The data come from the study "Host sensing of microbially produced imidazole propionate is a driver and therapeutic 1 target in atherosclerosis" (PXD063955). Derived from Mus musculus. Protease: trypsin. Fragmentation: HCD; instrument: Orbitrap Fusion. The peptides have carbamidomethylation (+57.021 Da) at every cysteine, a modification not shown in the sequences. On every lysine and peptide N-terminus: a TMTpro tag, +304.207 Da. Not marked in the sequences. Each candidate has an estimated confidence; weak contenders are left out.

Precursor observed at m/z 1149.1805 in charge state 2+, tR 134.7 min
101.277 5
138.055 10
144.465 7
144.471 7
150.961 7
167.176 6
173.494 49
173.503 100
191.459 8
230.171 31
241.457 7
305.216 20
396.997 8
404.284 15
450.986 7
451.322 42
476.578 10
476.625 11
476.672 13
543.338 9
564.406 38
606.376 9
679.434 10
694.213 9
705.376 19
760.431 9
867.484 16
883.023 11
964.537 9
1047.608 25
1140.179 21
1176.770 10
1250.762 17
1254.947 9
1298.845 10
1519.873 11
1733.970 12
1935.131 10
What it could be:
1. VEGDLKGPDVDIK | 0.99
Mods: only the fixed ones
Formula: C84[13C]21H176N18[15N]6O31
Explained intensity: 43%
Cleavages seen: 8 of 12
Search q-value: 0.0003
Protein: AHNAK nucleoprotein (Ahnak, E9Q616)
Species: Mus musculus
Peak assignments: 305.216 (cleaved tag), 404.284 (b1), 451.322 (y1), 564.406 (y2), 679.434 (y3), 705.376 (b4), 760.431 (b9²⁺), 867.484 (b11²⁺), 883.023 (y11²⁺), 1047.608 (y7), 1140.179 (precursor-H2O²⁺), 1250.762 (b6), 1519.873 (b9), 1733.970 (b11)